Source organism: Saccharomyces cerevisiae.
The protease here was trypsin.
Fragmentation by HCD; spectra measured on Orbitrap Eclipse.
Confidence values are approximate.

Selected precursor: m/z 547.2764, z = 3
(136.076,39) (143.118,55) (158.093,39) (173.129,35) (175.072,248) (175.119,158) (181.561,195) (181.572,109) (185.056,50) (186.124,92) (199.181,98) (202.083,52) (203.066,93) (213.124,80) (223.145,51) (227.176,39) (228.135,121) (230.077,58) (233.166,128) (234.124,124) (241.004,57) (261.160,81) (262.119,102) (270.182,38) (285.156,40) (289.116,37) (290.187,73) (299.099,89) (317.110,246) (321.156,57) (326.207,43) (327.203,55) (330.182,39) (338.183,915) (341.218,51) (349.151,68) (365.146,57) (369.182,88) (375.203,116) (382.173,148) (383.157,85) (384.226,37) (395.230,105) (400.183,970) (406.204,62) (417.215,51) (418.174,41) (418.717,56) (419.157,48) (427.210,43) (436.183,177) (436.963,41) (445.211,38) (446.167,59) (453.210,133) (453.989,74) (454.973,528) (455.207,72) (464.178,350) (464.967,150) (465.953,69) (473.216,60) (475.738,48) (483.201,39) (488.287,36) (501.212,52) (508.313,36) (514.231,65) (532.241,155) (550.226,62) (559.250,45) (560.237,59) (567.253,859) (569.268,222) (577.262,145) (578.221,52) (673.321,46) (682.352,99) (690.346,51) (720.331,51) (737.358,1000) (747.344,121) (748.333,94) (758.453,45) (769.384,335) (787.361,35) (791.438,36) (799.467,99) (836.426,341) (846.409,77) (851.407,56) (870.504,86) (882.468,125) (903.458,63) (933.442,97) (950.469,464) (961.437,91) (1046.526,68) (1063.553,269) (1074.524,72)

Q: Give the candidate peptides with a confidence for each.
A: DSNFILNVK[Acetyl]NDYR
P(correct): 99%

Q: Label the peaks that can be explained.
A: 136.08 Y immonium, 143.12 K(ac) immonium, 158.09 y1-NH3, 175.07 a2, 175.12 y1, 185.06 b2-H2O, 199.18 internal IL-CO, 202.08 internal SN, 203.07 b2, 227.18 internal IL, 228.14 internal LN, 230.08 internal ND, 233.17 internal FI-CO, 234.12 internal NF-CO, 261.16 internal FI, 262.12 internal NF, 270.18 internal VK[Acetyl], 285.16 internal K[Acetyl]N, 289.12 a3, 299.10 b3-H2O, 317.11 b3, 321.16 y2-NH3, 327.20 internal LNV, 338.18 y2, 341.22 internal ILN, 349.15 internal SNF, 369.18 y5^2+, 375.20 internal NFI, 384.23 internal NVK[Acetyl], 400.18 internal K[Acetyl]ND, 418.72 y6^2+, 436.18 y3-NH3, 446.17 b4-H2O, 453.21 y3, 464.18 b4, 475.74 y7^2+, 488.29 internal NFIL, 550.23 y4-NH3, 559.25 b5-H2O, 560.24 b5-NH3, 567.25 y4, 577.26 b5, 673.32 b6-NH3, 690.35 b6, 720.33 y5-NH3, 737.36 y5, 787.36 b7-NH3, 836.43 y6, 903.46 b8, 933.44 y7-NH3, 950.47 y7, 1046.53 y8-NH3, 1063.55 y8

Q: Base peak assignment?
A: m/z 737.358, ion y5, the last 5 residues (KNDYR), charge 1+.

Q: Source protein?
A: FACT complex subunit SPT16 (SPT16, P32558), residues 374 to 386.